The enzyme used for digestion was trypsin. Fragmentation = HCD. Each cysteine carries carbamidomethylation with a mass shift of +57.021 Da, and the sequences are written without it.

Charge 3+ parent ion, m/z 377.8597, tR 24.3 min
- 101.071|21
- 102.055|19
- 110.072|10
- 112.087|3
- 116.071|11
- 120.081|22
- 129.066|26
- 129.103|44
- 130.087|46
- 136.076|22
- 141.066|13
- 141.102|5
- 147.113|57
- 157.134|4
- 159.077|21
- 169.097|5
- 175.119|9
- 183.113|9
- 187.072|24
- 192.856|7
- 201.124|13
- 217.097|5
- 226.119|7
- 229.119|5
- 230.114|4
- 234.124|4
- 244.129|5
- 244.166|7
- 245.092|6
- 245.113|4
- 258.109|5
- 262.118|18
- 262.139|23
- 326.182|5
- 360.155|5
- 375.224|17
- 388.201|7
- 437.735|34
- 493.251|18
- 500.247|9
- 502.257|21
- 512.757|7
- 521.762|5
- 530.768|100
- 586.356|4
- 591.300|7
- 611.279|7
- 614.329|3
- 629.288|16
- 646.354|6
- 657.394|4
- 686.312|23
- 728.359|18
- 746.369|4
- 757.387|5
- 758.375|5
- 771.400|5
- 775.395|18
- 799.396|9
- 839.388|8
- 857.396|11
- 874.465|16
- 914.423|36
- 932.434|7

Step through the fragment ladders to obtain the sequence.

Charge 3+ and m/z 377.8597 put the neutral mass of the precursor at 1130.557 Da.

The y ladder begins at 19.018 (water plus a proton) and is read from the C-terminus:
y1 147.113: +128.095 = K
y2 262.139: +115.026 = D
y3 375.224: +113.085 = L/I
y5 646.354: +271.130 = possibly D + R (order not shown)
y6 775.395: +129.041 = E
y7 874.465: +99.070 = V
Step from the last y ion to MH+: 257.10 = possibly A + W, or C(+57.02) + P, or E + Q (order not shown)

Starting from a proton (1.007), the b series reads from the N-terminus:
b 129.066: +128.059 = possibly Q, or A + G (order not shown)
b 258.109: +129.043 = E

These singly charged ions give only part of the sequence: (128.059 Da)EVE(271.130 Da)LDK. Each L may be isoleucine.

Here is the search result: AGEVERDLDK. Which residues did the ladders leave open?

- AG: calculated 128.059, observed 128.059
- RD: calculated 271.128, observed 271.130
Whole peptide: calculated 1130.557 Da, measured 1130.557.

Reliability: very high
What each peak is:
y9^2	530.768
y1	147.113
y1-NH3	130.087
y1-H2O	129.103
y7^2	437.735
b2	129.066
int GE	187.072
y2	262.139
int GE-CO	159.077
y8^2	502.257
a2	101.071
Imm-E	102.055
y6	775.395
y8-H2O^2	493.251
y3	375.224
y7	874.465
int EV-CO	201.124
int VERD	500.247
y6^2	388.201
y5	646.354
y9-H2O^2	521.762
int EV	229.119
y6-H2O	757.387
y2-H2O	244.129
b3	258.109
y6-NH3	758.375
a3	230.114
y2-NH3	245.113
Imm-R-NH3	112.087